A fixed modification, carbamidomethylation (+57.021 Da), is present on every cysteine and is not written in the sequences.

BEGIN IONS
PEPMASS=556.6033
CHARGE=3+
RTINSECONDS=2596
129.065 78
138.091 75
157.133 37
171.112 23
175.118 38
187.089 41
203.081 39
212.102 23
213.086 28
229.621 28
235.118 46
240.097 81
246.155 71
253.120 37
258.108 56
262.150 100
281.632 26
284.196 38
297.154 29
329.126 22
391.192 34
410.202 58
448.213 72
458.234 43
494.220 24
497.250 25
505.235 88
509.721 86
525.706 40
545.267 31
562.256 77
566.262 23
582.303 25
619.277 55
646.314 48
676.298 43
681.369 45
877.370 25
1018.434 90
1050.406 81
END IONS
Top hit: ALPHYVPN[Deamidated]ETSPDAR
Estimated confidence: 0.90
Monoisotopic mass: 1666.7951 Da; Error: -4.2 ppm; Bonds covered: 7 of 14; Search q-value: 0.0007; Organism: Nitrososphaera viennensis; Stretches of unproven order: A1-Y5, P7-E9, P12-D13
Assignments: 246.155: y2; 646.314: y6; 681.369: b6; 458.234: y4; 175.118: y1; 157.133: a2; 545.267: y5; 229.621: y4²⁺; 497.250: PHYV internal; 582.303: b5; 494.220: y9²⁺

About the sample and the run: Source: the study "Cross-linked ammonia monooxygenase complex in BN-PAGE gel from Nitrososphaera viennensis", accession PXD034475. The sample was prepared from Nitrososphaera viennensis EN76. The sample: strain: EN76; material: membrane protein complex (ammonia monooxygenase band); treatment: DSSO cross-linking; medium: freshwater medium with ammonium chloride and pyruvate, continuous culture; extract: DDM membrane extract, BN-PAGE band 7. For digestion, trypsin was used. Data were collected with HCD fragmentation on Q Exactive HF.